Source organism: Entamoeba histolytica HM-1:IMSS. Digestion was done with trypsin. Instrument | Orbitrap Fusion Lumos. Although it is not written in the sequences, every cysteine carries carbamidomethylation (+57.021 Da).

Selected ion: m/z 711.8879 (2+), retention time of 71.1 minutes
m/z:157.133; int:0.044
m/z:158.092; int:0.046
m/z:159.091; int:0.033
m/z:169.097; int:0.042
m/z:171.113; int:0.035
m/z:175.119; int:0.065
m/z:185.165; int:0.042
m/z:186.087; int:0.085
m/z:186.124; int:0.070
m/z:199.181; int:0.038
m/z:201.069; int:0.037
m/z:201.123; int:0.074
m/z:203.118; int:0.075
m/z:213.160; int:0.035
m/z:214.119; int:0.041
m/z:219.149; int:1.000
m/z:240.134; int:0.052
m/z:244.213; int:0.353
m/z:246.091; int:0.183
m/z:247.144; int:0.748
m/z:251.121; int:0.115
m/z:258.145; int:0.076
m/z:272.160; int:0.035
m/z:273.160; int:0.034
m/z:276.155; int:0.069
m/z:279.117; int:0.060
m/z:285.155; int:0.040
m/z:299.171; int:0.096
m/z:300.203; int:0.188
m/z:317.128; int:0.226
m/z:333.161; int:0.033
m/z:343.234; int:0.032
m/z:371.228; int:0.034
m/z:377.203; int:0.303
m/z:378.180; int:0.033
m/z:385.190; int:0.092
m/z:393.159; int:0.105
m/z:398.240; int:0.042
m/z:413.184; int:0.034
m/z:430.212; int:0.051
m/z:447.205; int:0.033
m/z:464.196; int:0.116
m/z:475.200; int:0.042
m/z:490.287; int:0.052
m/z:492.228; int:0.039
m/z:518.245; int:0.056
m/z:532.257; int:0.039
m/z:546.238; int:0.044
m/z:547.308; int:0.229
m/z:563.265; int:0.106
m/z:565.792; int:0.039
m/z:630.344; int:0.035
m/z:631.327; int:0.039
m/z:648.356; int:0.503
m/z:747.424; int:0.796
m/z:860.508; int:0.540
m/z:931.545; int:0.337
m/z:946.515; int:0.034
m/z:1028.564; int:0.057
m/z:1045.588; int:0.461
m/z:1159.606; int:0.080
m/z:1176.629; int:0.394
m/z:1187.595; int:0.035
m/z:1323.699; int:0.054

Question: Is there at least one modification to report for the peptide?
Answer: None to report.

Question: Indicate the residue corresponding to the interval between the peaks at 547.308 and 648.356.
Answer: The step is 101.048; threonine (T) has residue mass 101.048 and matches it.

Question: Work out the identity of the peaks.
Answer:
y2 +EK	276.155
y3 +T	377.203
y4 +I	490.287
y5 +G	547.308
y6 +T	648.356
y7 +V	747.424
y8 +I	860.508
y9 +A	931.545
y10 +N	1045.588
y11 +M	1176.629
y12 +F	1323.699
b2 +VF	247.144
b3 +M	378.180
b4 +N	492.228
b5 +A	563.265
y2-H2O	258.145
y6-H2O	630.344
y6-NH3	631.327
y11-NH3	1159.606
b4-NH3	475.200
b5-NH3	546.238
b10-H2O	1028.564
a2	219.149
internal NA-CO	158.092
internal GI	171.113
internal IV-CO	185.165
internal NA	186.087
internal VT	201.123
internal IV	213.160
internal MN	246.091
internal FM-CO	251.121
internal TGI	272.160
internal FM	279.117
internal NAI	299.171
internal MNA	317.128
internal IVTG	371.228
internal FMN	393.159
internal NAIV	398.240
internal MNAI	430.212
internal FMNA	464.196

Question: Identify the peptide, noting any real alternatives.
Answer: VFMNAIVTGITEK
Match confidence: high, 99%